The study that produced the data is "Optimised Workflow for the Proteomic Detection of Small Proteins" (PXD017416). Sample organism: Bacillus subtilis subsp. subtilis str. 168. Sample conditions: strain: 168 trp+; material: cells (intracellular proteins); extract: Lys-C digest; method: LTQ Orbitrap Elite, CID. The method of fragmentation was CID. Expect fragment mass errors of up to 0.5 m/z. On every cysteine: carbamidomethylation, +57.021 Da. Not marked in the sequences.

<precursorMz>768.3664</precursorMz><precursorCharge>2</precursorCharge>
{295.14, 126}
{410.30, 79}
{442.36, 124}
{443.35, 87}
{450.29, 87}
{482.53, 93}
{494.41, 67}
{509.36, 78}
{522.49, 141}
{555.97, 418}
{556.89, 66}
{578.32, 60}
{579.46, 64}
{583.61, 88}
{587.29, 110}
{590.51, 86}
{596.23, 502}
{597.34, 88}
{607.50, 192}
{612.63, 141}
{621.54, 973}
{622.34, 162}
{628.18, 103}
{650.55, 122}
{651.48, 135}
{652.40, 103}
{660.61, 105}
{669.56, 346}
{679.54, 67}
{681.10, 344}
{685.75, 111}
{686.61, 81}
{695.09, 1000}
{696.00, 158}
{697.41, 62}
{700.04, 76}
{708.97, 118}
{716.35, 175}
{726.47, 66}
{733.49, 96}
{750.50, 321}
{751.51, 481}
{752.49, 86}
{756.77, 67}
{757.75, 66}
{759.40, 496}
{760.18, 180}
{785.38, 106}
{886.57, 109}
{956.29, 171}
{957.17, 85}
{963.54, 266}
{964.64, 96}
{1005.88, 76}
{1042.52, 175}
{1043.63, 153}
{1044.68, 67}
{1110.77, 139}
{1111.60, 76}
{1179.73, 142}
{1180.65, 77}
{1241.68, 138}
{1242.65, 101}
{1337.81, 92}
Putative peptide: VVSAHRTPDFMFE
Confidence: 0.99
Alternatives: none in contention
Modifications: none | Formula: C69H102N18O20S | Calculated monoisotopic mass: 1534.7238 Da | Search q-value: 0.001 | Protein's organism: Bacillus subtilis | Precursor neutral mass: 1534.718 Da | Termini: one end was not made by the enzyme
Peak labels: 295.14 y2; 785.38 y6; 886.57 y7; 1042.52 y8; 1179.73 y9; 590.51 y9²⁺; 669.56 y11²⁺; 494.41 b5; 650.55 b6; 751.51 b7; 963.54 b9; 482.53 b9²⁺; 1110.77 b10; 555.97 b10²⁺; 1241.68 b11; 621.54 b11²⁺; 695.09 b12²⁺; 733.49 b7-H2O; 759.40 precursor-H2O²⁺; 752.49 b7+i; 964.64 b9+i; 1111.60 b10+i; 1180.65 y9+i; 1242.65 b11+i